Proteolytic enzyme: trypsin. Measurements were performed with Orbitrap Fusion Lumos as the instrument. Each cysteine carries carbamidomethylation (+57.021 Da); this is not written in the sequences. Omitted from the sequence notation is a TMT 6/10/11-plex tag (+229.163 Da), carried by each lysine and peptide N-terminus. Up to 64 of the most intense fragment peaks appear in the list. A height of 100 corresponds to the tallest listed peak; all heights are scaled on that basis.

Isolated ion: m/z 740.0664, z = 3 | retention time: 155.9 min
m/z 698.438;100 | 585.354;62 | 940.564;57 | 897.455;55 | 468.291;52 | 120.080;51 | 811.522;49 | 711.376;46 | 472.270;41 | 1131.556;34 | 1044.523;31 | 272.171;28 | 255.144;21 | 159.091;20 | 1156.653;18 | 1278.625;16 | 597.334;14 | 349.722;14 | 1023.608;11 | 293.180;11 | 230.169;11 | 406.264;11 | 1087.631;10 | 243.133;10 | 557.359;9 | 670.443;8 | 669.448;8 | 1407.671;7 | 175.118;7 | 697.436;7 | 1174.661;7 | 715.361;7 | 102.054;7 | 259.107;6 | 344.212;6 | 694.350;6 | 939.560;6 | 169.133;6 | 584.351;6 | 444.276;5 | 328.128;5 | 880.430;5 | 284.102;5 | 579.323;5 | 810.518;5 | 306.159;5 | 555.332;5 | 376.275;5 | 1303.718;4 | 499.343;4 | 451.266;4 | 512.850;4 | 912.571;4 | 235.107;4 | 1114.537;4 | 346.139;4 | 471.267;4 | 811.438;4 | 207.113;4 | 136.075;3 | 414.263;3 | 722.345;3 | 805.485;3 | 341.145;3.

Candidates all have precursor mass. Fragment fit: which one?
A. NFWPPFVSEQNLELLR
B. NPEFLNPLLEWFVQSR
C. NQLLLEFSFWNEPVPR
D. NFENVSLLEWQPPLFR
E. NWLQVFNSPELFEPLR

NQLLLEFSFWNEPVPR, choice C. Tally of matched b and y ions: 2 for A, 2 for B, 18 for C, 3 for D and 2 for E.

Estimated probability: 99%
Interpreted peaks: immonium E = 102.054, immonium F = 120.080, immonium W = 159.091, y1 = 175.118, int(FS-CO) = 207.113, intact tag = 230.169, int(FS) = 235.107, int(LE) = 243.133, y2-NH3 = 255.144, y2 = 272.171, int(NEP) = 341.145, b1 = 344.212, a2 = 444.276, y4-NH3 = 451.266, y4 = 468.291, b2 = 472.270, a3 = 557.359, y5-H2O = 579.323, b3 = 585.354, y5 = 597.334, a4 = 670.443, y6-NH3 = 694.350, b4 = 698.438, y6 = 711.376, b5 = 811.522, y7-NH3 = 880.430, y7 = 897.455, a6 = 912.571, b6 = 940.564, y8 = 1044.523, b7 = 1087.631, y9-NH3 = 1114.537, y9 = 1131.556, b8-H2O = 1156.653, b8 = 1174.661, y10 = 1278.625, b9-H2O = 1303.718, y11 = 1407.671